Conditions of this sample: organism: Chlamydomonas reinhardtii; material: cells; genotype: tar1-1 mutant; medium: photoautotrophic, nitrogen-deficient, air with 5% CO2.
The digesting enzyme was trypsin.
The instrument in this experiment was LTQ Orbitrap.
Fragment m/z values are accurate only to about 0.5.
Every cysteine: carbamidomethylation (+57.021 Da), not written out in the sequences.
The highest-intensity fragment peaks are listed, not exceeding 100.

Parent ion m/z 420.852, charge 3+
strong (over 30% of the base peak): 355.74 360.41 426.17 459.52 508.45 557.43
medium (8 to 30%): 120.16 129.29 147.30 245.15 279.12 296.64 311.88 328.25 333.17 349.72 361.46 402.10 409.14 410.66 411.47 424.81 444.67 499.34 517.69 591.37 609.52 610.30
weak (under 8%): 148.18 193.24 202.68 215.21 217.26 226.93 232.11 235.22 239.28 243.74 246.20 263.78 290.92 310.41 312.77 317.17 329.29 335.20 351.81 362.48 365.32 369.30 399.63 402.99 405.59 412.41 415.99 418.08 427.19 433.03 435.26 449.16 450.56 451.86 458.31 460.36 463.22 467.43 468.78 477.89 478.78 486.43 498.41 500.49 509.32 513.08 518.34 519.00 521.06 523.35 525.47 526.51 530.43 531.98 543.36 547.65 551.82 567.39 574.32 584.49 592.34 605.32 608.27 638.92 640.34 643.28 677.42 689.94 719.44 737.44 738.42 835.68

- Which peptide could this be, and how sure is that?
  FPT(+79.97)PPGT(+79.97)QKK, probability 99%

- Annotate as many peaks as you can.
  147.30: y1
557.43: y9^2
245.15: b2
426.17: b3
523.35: b4
677.42: b6
543.36: y5-H3PO4
328.25: b3-H3PO4
444.67: b8-H3PO4^2
508.45: y9-H3PO4^2 or y8^2
120.16: imm. F
427.19: b3 iso1

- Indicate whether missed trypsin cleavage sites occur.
  Missed cleavage count: 1; located after K9.

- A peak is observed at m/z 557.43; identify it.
  m/z 557.43 = y9^2; the last 9 residues (PTPPGTQKK), charge 2+.